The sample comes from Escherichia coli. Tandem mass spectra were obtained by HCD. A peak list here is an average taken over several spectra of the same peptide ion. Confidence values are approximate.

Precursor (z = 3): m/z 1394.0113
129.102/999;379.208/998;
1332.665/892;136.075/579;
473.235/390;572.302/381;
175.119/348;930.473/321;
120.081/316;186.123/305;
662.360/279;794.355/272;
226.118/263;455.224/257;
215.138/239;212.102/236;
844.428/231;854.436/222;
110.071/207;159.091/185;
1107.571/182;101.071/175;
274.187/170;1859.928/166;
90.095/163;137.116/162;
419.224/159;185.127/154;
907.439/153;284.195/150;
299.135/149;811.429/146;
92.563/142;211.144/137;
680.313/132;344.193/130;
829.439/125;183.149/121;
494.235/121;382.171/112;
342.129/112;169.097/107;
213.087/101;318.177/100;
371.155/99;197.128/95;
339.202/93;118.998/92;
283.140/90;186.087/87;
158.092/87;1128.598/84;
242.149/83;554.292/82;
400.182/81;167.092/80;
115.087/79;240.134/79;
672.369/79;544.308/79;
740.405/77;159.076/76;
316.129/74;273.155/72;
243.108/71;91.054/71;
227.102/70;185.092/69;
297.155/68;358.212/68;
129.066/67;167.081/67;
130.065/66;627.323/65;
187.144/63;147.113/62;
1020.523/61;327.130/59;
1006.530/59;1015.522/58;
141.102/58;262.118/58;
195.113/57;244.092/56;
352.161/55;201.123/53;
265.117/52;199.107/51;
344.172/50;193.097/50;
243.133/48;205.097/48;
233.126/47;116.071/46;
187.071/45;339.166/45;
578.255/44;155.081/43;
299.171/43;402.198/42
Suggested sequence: ASGKEVKEWLECSAGQFNQIDPNSTKPQSLINWDGFR - 0.90
Mods: none | Molecular formula: C184H279N51O59S | Theoretical neutral mass: 4179.0120 Da | Matched intensity: 42% | Source protein: 2',3'-cyclic-nucleotide 2'-phosphodiesterase/3'-nucleotidase (cpdB, P08331) | Organism: Escherichia coli | Order not shown by the fragments: A1-S2, G3-K4, K7-E8, E11-D21, P22-K26, P27-S29, G35-F36
Explained peaks: 101.071 (Q immonium); 120.081 (F immonium); 158.092 (y1-NH3); 159.076 (b2); 159.091 (W immonium); 175.119 (y1); 273.155 (int. SGK); 299.135 (int. PNS); 327.130 (int. DPN); 344.193 (b4); 379.208 (y3); 400.182 (int. PNST); 402.198 (int. SGKE); 455.224 (b5-H2O); 473.235 (b5); 494.235 (y4); 544.308 (a6); 572.302 (b6); 680.313 (y5); 794.355 (y6); 811.429 (b8-H2O); 829.439 (b8); 907.439 (y7); 930.473 (y16(2+)); 1015.522 (b9); 1020.523 (y8); 1128.598 (b10); 1332.665 (y11); 1859.928 (y16)